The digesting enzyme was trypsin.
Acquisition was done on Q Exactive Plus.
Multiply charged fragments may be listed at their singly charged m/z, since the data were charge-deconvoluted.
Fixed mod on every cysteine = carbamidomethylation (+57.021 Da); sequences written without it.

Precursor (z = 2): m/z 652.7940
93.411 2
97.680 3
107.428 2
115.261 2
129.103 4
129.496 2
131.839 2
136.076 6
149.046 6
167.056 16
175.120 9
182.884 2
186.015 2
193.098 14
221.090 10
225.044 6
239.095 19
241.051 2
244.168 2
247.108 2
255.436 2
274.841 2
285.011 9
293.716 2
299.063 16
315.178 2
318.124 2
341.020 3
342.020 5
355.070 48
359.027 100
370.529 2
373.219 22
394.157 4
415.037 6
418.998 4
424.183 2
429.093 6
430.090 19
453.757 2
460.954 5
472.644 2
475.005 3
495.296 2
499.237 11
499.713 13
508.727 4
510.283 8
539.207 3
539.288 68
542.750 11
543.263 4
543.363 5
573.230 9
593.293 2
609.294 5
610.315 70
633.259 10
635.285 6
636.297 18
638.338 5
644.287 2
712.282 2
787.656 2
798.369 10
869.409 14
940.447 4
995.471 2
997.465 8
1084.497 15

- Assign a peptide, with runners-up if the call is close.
  GYSGAACQHPTR
P(correct): 99%

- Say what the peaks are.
  175.12 is y_1; 373.22 is y_3; 510.28 is y_4; 638.34 is y_5; 798.37 is y_6; 869.41 is y_7; 940.45 is y_8; 997.47 is y_9; 499.24 is y_9^2; 1084.50 is y_10; 542.75 is y_10^2; 221.09 is b_2; 193.10 is a_2; 644.29 is precursor-17^2; 136.08 is immonium Y

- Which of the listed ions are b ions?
  b2.

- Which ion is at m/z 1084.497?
  The ion y_10 accounts for m/z 1084.497: the last 10 residues (SGAACQHPTR), charge 1+.

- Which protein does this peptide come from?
  Aminodeoxychorismate lyase (pabC, A0A7H8UI85), residues 91 to 102.

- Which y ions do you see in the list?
  y1, y3, y4, y5, y6, y7, y8, y9 and y10.